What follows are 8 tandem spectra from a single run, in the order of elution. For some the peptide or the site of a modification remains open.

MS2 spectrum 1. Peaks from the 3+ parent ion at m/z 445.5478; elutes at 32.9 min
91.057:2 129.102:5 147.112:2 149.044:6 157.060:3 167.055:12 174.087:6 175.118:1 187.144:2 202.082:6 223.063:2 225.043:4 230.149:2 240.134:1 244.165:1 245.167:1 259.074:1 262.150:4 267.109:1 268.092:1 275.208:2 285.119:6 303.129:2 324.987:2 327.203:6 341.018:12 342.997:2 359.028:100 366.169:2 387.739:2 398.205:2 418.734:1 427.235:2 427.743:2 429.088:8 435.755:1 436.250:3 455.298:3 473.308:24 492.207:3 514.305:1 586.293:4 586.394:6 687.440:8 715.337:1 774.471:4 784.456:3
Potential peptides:
1. RNLSDEKN[+0.9840]DSR - favoured
Fragment annotation: y_1 = 175.118, y_2 = 262.150, y_4 = 492.207, b_5 = 586.293, b_6 = 715.337, y_6-H2O++ = 366.169

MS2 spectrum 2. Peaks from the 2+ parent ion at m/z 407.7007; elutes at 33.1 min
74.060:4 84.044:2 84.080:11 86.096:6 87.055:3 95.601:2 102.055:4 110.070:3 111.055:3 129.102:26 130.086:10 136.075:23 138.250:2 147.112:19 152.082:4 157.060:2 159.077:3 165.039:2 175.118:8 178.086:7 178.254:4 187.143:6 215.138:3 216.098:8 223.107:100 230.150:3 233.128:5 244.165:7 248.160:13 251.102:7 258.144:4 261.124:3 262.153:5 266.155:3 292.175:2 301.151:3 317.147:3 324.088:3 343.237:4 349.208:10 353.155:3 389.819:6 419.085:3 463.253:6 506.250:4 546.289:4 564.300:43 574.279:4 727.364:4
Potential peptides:
1. SYTNTTK - secure
Modified residues: none
Explained intensity: 71%
Bonds covered: 6 of 6
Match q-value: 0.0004
Residues the ladder does not order: none
Fragment annotation: y_1 = 147.112, y_2 = 248.160, y_3 = 349.208, y_4 = 463.253, y_5 = 564.300, y_6 = 727.364, b_2 = 251.102, y_1-H2O = 129.102, y_1-NH3 = 130.086, y_2-H2O = 230.150, y_5-H2O = 546.289, a_2 = 223.107, TN internal = 216.098, TNT internal = 317.147, imm T = 74.060, imm K-NH3 = 84.080, imm N = 87.055, imm Y = 136.075

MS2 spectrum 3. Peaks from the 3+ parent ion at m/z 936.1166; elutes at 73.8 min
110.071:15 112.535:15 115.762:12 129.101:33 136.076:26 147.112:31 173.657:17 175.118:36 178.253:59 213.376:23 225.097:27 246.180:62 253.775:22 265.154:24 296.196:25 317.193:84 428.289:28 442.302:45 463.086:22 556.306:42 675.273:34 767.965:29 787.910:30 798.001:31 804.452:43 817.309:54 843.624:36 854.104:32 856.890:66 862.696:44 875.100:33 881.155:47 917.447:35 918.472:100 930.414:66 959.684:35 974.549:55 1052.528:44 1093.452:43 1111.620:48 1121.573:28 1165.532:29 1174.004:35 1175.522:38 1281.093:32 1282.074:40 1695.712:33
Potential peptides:
1. ADYESHNLYTC[+71.0371]EVVHK[+42.0106]TSSSPVVK - uncertain
Fragment annotation: y_1 = 147.112, y_2 = 246.180, y_4 = 442.302, y_8 = 804.452, y_9 = 974.549, y_10 = 1111.620, y_10++ = 556.306, y_18++ = 1052.528, b_7 = 817.309, b_9 = 1093.452, b_14 = 1695.712, b_22++ = 1281.093, y_1-H2O = 129.101, b_20-H2O++ = 1174.004, PVV internal = 296.196, imm H = 110.071, imm Y = 136.076

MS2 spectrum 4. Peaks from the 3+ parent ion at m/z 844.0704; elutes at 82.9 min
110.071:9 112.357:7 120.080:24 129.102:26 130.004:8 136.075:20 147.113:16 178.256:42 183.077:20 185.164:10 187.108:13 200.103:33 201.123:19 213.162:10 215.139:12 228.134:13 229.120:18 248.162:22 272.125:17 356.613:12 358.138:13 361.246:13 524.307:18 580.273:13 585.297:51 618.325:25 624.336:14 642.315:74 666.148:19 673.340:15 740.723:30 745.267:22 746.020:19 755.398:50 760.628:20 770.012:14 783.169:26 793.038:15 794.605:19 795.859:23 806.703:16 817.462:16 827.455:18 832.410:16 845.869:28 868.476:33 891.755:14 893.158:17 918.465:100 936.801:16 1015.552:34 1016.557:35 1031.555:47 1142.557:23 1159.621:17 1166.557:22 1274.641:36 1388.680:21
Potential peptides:
1. AQEDVDNKNTEN[+0.9840]GVFILGPPEDK - favoured
2. AQEDVDNKN[+0.9840]TENGVFILGPPEDK - outside chance
3. AQEDVDN[+0.9840]KNTENGVFILGPPEDK - outside chance
Fragment annotation for the leading candidate: y_1 = 147.113, y_5 = 585.297, y_6 = 642.315, y_7 = 755.398, y_8 = 868.476, y_9 = 1015.552, b_2 = 200.103, y_1-H2O = 129.102, b_2-NH3 = 183.077, N[+0.9840]GV internal = 272.125, imm F = 120.080, y_9 isotope = 1016.557

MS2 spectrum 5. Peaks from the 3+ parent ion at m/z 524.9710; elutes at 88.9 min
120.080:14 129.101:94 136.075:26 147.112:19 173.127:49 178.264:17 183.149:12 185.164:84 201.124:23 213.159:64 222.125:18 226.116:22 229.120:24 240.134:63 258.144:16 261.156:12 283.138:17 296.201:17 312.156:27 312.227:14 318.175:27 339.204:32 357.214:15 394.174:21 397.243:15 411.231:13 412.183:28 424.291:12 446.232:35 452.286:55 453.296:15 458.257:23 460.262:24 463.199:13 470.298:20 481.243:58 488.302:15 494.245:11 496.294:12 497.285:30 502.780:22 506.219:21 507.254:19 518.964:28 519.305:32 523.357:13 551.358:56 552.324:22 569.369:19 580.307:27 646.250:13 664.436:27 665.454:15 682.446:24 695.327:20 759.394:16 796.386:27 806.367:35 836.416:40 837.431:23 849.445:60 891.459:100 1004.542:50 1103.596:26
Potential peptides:
1. EKVIVILT[-18.0106]DVYGNK - uncertain
Fragment annotation: y_1 = 147.112, y_2 = 261.156, y_3 = 318.175, y_4 = 481.243, y_5 = 580.307, y_6 = 695.327, y_8 = 891.459, y_8++ = 446.232, y_9 = 1004.542, y_9++ = 502.780, y_10 = 1103.596, b_2 = 258.144, b_3 = 357.214, b_4 = 470.298, b_5 = 569.369, b_6 = 682.446, y_1-H2O = 129.101, b_2-H2O = 240.134, b_3-H2O = 339.204, b_4-H2O = 452.286, b_5-H2O = 551.358, b_6-H2O = 664.436, b_9-H2O++ = 488.302, precursor-H2O+++ = 518.964, precursor-NH3+++ = 519.305, VI-CO internal = 185.164, VI internal = 213.159, LT[-18.0106]D internal = 312.156, VIV internal = 312.227, imm Y = 136.075

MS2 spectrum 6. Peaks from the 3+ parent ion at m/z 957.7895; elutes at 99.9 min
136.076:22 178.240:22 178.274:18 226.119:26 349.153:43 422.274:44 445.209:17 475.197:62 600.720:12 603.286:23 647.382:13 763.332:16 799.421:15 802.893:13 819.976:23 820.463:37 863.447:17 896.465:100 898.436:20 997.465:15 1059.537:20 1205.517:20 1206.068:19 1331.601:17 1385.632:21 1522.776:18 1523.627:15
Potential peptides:
1. QGYLGNFVNNEIHYYYPPVKPQGC[+71.0371] - probable
Fragment annotation: y_4 = 475.197, y_5 = 603.286, y_7 = 799.421, y_8 = 896.465, y_9 = 1059.537, y_11 = 1385.632, b_3 = 349.153, b_4-NH3 = 445.209, b_7-NH3 = 763.332, PQ internal = 226.119, PPVK internal = 422.274, imm Y = 136.076

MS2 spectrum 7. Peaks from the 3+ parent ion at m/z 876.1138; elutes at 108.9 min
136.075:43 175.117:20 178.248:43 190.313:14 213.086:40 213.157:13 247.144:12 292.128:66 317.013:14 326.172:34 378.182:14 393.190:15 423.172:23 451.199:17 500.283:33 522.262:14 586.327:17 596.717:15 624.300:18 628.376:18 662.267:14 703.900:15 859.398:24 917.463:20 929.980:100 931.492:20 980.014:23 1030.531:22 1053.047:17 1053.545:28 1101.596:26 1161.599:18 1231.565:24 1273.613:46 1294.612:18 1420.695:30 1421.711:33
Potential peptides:
1. AGYMVFVPDILFGDAISSDKPIDR - probable
Modified residues: none
Explained intensity: 56%
Bonds covered: 10 of 23
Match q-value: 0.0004
Residues the ladder does not order: A1-Y3, F6-V7, P8-L11, F12-D14, A15-I16, S17-D19, P21-D23
Fragment annotation: y_1 = 175.117, y_4 = 500.283, y_5 = 628.376, y_8 = 917.463, y_10 = 1101.596, y_13 = 1420.695, y_17++ = 929.980, y_19++ = 1053.047, b_3 = 292.128, b_4 = 423.172, PD internal = 213.086, VF internal = 247.144, PDI internal = 326.172, MVF internal = 378.182, GYMV internal = 451.199, imm Y = 136.075, y_19++ isotope = 1053.545

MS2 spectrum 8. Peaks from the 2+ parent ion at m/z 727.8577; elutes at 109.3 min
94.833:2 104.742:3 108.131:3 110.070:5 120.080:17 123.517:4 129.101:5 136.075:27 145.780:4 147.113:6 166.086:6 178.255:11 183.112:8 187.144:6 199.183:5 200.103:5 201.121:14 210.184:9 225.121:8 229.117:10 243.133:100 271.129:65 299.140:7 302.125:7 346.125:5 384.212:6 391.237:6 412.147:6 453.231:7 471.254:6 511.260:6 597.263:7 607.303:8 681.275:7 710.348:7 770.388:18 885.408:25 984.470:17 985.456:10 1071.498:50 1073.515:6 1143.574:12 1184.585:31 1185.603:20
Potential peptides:
1. [+42.0106]-DILSVDYTDIMK - favoured
Fragment annotation: y_1 = 147.113, y_3 = 391.237, y_7 = 885.408, y_8 = 984.470, y_9 = 1071.498, y_10 = 1184.585, b_2 = 271.129, b_3 = 384.212, y_1-H2O = 129.101, b_4-H2O = 453.231, a_2 = 243.133, LS-H2O internal = 183.112, LS internal = 201.121, DI internal = 229.117, imm Y = 136.075

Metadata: Recorded for this sample: organism: Saccharomyces cerevisiae. Proteolytic enzyme: trypsin. These are HCD spectra.